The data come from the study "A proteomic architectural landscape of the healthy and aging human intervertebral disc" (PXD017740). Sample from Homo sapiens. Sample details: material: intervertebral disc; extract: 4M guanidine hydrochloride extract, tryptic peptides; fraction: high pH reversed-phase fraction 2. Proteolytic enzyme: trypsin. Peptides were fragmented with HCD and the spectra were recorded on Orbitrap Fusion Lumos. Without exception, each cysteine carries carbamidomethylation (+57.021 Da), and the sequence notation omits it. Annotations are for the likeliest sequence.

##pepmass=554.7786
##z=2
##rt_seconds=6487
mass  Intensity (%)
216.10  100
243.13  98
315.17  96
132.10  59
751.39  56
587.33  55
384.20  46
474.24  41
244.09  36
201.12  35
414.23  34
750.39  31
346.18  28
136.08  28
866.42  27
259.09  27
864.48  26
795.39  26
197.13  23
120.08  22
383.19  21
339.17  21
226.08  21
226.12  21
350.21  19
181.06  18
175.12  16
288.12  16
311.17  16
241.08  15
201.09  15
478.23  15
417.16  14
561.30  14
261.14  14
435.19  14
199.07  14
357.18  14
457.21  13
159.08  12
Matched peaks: F immonium (120.08), y1 (132.10), b2-NH3 (199.07), b2 (216.10), y2-H2O (243.13), y2 (261.14), internal-SAE (288.12), b3 (315.17), b4 (414.23), internal-SAEE (417.16), internal-FSAE (435.19), b5 (561.30)
ID: SQVVFSAEEL
ID confidence: near certain
Calculated monoisotopic mass: 1107.5448 Da
Intensity explained: 41%
Bonds covered: 6 of 9
From protein: Procollagen-lysine,2-oxoglutarate 5-dioxygenase 1 (PLOD1, Q02809)
Residues: 122-131
Species: Homo sapiens
Specificity: one end was not made by the enzyme